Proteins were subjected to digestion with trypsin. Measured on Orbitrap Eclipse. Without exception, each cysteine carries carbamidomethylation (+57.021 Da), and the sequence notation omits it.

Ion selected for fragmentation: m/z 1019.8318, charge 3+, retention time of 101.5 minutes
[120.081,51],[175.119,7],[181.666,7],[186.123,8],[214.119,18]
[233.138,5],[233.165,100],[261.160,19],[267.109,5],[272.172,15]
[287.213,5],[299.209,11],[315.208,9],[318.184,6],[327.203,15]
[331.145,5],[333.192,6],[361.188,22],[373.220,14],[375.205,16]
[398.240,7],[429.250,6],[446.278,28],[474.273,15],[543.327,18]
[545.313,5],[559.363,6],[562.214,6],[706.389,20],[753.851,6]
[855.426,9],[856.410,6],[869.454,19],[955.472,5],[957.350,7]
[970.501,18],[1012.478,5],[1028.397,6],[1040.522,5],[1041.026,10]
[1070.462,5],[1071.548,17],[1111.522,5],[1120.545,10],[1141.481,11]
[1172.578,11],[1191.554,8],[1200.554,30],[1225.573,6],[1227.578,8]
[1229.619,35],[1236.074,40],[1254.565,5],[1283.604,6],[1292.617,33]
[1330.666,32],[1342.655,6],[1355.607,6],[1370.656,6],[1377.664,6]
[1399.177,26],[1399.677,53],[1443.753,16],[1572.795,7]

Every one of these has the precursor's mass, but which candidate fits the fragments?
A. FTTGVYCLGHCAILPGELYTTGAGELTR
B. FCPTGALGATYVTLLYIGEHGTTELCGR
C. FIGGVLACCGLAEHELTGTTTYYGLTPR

C: FIGGVLACCGLAEHELTGTTTYYGLTPR.

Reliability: secure
Explained peaks: a2 (233.17); y26^2+ M+1 (1399.68); immonium F (120.08); y22^2+ (1236.07); y11 (1229.62); y23^2+ (1292.62); y12 (1330.67); y21^2+ (1200.55); a5 (446.28); y26^2+ (1399.18); y6 (706.39); b2 (261.16); y7 (869.45); y5 (543.33); y8 (970.50); int GGV (214.12); y9 (1071.55); b4 (375.21); y13 (1443.75); int IGGV (327.20); y2 (272.17); b5 (474.27); y3 (373.22); y20^2+ (1120.55); y19^2+ M+1 (1041.03); y15^2+ (855.43); y21-H2O^2+ (1191.55); y14 (1572.80); y1 (175.12); y25^2+ (1370.66); b3 (318.18); y23-H2O^2+ (1283.60); int CGL (331.15); y17^2+ (955.47); y19^2+ (1040.52); int EH (267.11)